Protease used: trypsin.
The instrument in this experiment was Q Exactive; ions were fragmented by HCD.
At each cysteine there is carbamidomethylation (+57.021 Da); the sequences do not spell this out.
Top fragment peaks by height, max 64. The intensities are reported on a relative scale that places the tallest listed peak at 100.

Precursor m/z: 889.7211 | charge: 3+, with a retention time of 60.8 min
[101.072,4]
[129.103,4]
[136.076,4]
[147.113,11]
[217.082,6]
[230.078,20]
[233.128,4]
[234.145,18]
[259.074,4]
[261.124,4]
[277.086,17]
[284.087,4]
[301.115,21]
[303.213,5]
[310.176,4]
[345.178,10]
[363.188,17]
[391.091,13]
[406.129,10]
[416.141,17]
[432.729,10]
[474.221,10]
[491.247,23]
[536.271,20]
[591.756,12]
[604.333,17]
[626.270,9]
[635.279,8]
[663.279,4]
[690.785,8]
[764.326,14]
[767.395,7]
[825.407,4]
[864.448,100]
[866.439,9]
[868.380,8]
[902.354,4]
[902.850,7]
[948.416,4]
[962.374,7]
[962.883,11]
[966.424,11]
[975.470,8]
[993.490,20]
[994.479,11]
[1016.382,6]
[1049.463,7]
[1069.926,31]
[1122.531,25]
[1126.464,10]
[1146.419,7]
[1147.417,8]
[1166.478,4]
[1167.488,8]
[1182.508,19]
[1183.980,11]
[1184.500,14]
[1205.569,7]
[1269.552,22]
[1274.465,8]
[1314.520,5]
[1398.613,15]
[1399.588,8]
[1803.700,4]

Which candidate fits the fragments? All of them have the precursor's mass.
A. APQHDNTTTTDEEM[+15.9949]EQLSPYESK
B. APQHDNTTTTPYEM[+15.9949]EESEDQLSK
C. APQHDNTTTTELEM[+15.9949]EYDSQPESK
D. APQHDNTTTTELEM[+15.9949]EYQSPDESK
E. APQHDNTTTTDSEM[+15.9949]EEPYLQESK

Candidate E, APQHDNTTTTDSEM[+15.9949]EEPYLQESK.

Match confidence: 0.99
Fragment assignments:
147.11 y1+
234.15 y2+
363.19 y3+
491.25 y4+
604.33 y5+
767.40 y6+
864.45 y7+
432.73 y7++
993.49 y8+
1122.53 y9+
1398.61 y11+
663.28 b6+
764.33 b7+
966.42 b9+
1182.51 b11+
591.76 b11++
1803.70 b16+
902.35 b16++
129.10 y1-H2O+
345.18 y3-H2O+
474.22 y4-NH3+
1205.57 y10-CH4SO+
948.42 b9-H2O+
1049.46 b10-H2O+
626.27 b12-H2O++
690.79 b13-H2O++
868.38 precursor-CH4SO+++
217.08 int. TD
230.08 int. DN
233.13 int. PY-CO
259.07 int. EM[+15.9949]-H2O
261.12 int. PY
277.09 int. EM[+15.9949]
406.13 int. EM[+15.9949]E
101.07 imm Q
136.08 imm Y
902.85 b16++ isotope